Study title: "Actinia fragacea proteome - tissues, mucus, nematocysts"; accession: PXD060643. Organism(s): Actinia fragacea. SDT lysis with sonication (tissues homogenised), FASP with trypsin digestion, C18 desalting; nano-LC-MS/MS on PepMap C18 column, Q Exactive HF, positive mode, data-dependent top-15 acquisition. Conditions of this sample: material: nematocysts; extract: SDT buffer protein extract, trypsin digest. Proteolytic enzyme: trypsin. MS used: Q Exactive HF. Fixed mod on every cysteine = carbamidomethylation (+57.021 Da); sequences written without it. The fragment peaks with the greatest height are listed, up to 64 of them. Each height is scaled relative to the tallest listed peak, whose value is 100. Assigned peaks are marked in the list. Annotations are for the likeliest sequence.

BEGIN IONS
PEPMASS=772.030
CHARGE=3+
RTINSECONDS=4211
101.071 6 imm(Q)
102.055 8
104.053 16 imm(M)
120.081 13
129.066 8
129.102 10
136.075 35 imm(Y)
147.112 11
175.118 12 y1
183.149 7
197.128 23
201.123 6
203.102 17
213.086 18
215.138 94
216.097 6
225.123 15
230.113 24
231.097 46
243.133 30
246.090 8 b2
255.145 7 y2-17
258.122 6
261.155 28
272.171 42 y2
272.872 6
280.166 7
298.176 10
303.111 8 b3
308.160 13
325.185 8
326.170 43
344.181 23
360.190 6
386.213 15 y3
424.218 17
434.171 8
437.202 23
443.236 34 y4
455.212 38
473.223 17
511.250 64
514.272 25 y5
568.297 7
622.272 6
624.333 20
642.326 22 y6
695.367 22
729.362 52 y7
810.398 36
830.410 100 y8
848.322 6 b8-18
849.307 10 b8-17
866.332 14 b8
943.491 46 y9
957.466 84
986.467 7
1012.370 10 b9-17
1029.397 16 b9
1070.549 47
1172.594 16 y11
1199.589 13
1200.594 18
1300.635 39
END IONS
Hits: {"MNGYDDVAYITQITSQAGNPR": 0.99}
PTMs: none; Monoisotopic mass: 2313.0696 Da; Matched intensity: 35%; Backbone bonds with an ion: 14 of 20; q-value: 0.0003; Measured neutral mass: 2313.068 Da; Order not shown by the fragments: M1-N2, Y4-A8, T11-Q12